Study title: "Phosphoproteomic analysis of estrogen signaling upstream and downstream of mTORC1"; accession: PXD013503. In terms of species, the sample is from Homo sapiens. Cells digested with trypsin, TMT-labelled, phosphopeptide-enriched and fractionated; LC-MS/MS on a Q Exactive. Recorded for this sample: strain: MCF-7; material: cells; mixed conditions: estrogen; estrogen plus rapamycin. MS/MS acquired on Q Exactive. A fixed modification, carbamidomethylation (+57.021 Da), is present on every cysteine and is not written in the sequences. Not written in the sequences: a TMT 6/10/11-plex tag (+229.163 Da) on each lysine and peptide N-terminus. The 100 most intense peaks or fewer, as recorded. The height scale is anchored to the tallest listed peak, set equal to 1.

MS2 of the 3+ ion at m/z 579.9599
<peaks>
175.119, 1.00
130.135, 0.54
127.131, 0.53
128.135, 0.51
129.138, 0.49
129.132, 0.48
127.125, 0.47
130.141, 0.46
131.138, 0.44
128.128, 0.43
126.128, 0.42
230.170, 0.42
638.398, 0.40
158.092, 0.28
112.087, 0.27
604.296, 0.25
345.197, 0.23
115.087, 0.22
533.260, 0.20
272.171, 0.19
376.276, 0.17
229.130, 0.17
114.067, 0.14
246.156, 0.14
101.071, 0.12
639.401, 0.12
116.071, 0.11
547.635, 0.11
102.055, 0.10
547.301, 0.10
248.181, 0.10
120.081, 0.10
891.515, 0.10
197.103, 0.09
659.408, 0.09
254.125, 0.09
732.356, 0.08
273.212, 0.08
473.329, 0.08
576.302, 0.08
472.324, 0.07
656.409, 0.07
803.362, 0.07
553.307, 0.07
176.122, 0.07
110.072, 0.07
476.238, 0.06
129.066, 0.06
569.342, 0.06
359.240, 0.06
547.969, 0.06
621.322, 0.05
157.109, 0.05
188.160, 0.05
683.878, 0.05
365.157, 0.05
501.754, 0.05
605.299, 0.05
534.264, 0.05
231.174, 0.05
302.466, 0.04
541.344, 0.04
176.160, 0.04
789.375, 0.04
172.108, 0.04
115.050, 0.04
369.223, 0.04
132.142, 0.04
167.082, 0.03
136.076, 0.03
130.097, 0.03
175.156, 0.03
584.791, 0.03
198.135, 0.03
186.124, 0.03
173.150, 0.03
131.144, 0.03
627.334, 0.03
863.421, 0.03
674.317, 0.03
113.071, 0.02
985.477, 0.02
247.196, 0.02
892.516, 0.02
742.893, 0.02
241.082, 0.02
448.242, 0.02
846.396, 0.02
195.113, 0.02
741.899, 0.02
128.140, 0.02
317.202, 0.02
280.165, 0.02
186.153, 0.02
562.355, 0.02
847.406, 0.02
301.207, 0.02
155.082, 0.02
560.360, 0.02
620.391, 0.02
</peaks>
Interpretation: DMGAQGGRPS(+79.97)LIAR
Probability: 99%
Runners-up: -
Formula: C66[13C]4H122N22[15N]O24PS; Error: -1.0 ppm; From protein: Chromobox protein homolog 8 (CBX8, Q9HC52); Measured neutral mass: 1736.858 Da; Residues whose order the peaks leave open: P9-S10
Annotated peaks:
- 175.119: y1
- 246.156: y2
- 359.240: y3
- 472.324: y4
- 345.197: b1
- 476.238: b2
- 533.260: b3
- 604.296: b4
- 732.356: b5
- 789.375: b6
- 846.396: b7
- 501.754: b8²⁺
- 157.109: y1-H2O
- 158.092: y1-NH3
- 229.130: y2-NH3
- 541.344: y5-H3PO4
- 638.398: y6-H3PO4
- 985.477: b8-NH3
- 584.791: b10-H3PO4²⁺
- 317.202: a1
- 448.242: a2
- 576.302: a4
- 547.301: precursor-H3PO4³⁺
- 115.050: internal GG
- 129.066: internal GA
- 101.071: Imm-Q
- 112.087: Imm-R-NH3
- 230.170: cleaved tag
- 126.128: reporter ion
- 127.125: reporter ion
- 127.131: reporter ion
- 128.128: reporter ion
- 128.135: reporter ion
- 128.140: reporter ion
- 129.132: reporter ion
- 129.138: reporter ion
- 130.135: reporter ion
- 130.141: reporter ion
- 131.138: reporter ion
- 131.144: reporter ion
- 132.142: reporter ion 13C
- 176.122: y1 13C
- 231.174: cleaved tag 13C
- 534.264: b3 13C
- 547.635: precursor-H3PO4³⁺ 13C
- 547.969: precursor-H3PO4³⁺ 13C2
- 605.299: b4 13C
- 639.401: y6-H3PO4 13C
- 847.406: b7 13C